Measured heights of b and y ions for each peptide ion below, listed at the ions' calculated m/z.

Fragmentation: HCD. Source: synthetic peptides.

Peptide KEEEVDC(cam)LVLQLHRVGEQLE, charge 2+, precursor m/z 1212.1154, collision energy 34
148.060 5 <y1+> / 258.145 19 <b2+> / 261.145 4 <y2+>
387.187 24 <b3+> / 389.203 6 <y3+> / 516.230 28 <b4+>
575.267 3 <y5+> / 615.298 53 <b5+> / 674.336 16 <y6+>
730.325 96 <b6+> / 830.437 89 <y7+> / 847.456 7 <y14++>
875.451 25 <b14++> / 890.356 18 <b7+> / 904.970 3 <y15++>
924.985 17 <b15++> / 953.496 10 <b16++> / 954.504 8 <y16++>
967.496 100 <y8+> / 1003.440 41 <b8+> / 1018.018 23 <b17++>
1019.025 16 <y17++> / 1080.580 78 <y9+> / 1082.047 34 <b18++>
1083.547 16 <y18++> / 1102.509 45 <b9+> / 1138.589 23 <b19++>
1148.068 17 <y19++> / 1208.638 51 <y10+> / 1215.593 18 <b10+>
1321.722 74 <y11+> / 1343.651 9 <b11+> / 1420.791 31 <y12+>
1456.735 5 <b12+> / 1533.875 6 <y13+> / 1693.905 4 <y14+>

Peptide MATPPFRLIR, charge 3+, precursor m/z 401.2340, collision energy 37
175.119 69 <y1+> / 203.085 19 <b2+> / 288.203 7 <y2+>
304.133 5 <b3+> / 352.732 3 <y5++> / 401.258 45 <y6++>
449.785 100 <y7++> / 500.309 16 <y8++> / 535.827 22 <y9++>
557.388 1 <y4+> / 704.457 3 <y5+> / 801.509 17 <y6+>
898.562 6 <y7+>

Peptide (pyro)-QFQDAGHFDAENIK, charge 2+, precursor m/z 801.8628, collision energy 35
147.113 100 <y1+> / 259.108 42 <b2+> / 260.197 44 <y2+>
374.240 40 <y3+> / 387.166 89 <b3+> / 487.241 35 <y8++>
502.193 82 <b4+> / 503.282 15 <y4+> / 515.751 15 <y9++>
551.270 20 <y10++> / 573.230 17 <b5+> / 574.320 42 <y5+>
608.783 9 <y11++> / 630.252 10 <b6+> / 689.346 35 <y6+>
767.311 55 <b7+> / 836.415 55 <y7+> / 914.379 22 <b8+>
973.474 19 <y8+> / 1029.406 48 <b9+> / 1030.495 34 <y9+>
1100.443 32 <b10+> / 1216.559 12 <y11+> / 1229.486 45 <b11+>
1343.529 50 <b12+> / 1456.613 5 <b13+>

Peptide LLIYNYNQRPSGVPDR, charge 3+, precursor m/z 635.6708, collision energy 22
175.119 1 <y1+> / 227.175 36 <b2+> / 340.259 10 <b3+>
442.241 3 <y8++> / 503.323 2 <b4+> / 506.270 2 <y9++>
563.292 10 <y10++> / 589.819 2 <b9++> / 630.321 3 <y6+>
644.823 12 <y11++> / 701.845 35 <y12++> / 727.373 4 <y7+>
783.376 96 <y13++> / 839.918 100 <y14++> / 896.460 8 <y15++>

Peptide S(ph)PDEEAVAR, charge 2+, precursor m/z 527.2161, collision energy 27
175.119 15 <y1+> / 246.156 18 <y2+> / 265.058 9 <b2+>
337.677 3 <y6++> / 345.224 10 <y3+> / 380.085 3 <b3+>
416.262 36 <y4+> / 443.717 49 <y8++> / 509.128 3 <b4+>
545.304 40 <y5+> / 674.347 100 <y6+> / 789.374 30 <y7+>
886.427 8 <y8+>